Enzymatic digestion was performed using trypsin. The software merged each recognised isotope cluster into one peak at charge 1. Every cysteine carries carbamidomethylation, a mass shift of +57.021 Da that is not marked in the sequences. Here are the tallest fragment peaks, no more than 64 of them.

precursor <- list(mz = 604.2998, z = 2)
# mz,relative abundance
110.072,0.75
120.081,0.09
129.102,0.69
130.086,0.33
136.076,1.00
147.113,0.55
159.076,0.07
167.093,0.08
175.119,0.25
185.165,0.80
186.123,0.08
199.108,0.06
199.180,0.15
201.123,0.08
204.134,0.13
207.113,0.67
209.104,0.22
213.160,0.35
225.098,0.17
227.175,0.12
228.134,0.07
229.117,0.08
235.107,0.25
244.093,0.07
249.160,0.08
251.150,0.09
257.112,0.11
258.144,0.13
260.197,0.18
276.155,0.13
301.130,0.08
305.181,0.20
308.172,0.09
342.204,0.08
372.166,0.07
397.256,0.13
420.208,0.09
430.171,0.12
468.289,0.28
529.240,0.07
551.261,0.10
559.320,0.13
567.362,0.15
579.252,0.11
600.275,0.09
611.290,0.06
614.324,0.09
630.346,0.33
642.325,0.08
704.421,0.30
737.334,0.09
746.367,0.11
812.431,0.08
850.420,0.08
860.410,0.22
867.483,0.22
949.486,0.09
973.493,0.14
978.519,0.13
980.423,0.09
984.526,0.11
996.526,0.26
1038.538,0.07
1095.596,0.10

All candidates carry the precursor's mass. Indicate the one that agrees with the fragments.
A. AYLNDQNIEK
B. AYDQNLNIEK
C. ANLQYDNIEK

A: AYLNDQNIEK. b and y ions matched: 6 for A, 4 for B and 2 for C.

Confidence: confident, 99%
Peaks accounted for: 129.10 y1-H2O, 130.09 y1-NH3, 136.08 immonium Y, 147.11 y1, 207.11 a2, 235.11 b2, 258.14 y2-H2O, 276.16 y2, 746.37 y6, 860.41 y7, 973.49 y8